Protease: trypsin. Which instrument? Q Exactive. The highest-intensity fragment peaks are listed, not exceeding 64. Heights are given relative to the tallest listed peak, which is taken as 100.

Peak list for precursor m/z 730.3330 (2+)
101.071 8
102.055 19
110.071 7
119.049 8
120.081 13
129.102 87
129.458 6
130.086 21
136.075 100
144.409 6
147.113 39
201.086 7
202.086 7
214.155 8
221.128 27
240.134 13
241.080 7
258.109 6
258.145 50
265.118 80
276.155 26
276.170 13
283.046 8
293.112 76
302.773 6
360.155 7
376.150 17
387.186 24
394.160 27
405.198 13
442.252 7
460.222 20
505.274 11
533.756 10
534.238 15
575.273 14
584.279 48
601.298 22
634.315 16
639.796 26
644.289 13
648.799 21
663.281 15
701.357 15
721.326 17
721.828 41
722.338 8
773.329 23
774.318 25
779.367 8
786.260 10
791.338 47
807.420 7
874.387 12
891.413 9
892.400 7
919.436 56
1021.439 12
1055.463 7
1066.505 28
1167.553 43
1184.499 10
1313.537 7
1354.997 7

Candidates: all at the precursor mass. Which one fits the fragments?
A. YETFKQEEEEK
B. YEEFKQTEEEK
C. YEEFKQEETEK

A (YETFKQEEEEK). Compare the matched b and y ions: 18 for A, 11 for B and 8 for C.

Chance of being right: 0.99
Interpreted peaks:
ion	m/z
Imm-Q	101.07
Imm-E	102.06
Imm-F	120.08
y1-H2O	129.10
y1-NH3	130.09
Imm-Y	136.08
y1	147.11
int QE	258.11
y2-H2O	258.15
a2	265.12
y2	276.16
int FK	276.17
b2	293.11
b3-H2O	376.15
y3-H2O	387.19
b3	394.16
y3	405.20
y7²⁺	460.22
int TFKQ	505.27
y8²⁺	533.76
y4	534.24
y9-H2O²⁺	575.27
y9²⁺	584.28
y10-H2O²⁺	639.80
y10²⁺	648.80
y5	663.28
prec-H2O²⁺	721.33
prec-NH3²⁺	721.83
y6-H2O	773.33
y6-NH3	774.32
b6-H2O	779.37
y6	791.34
y7	919.44
b8	1055.46
y8	1066.51
y9	1167.55
b9	1184.50
b10	1313.54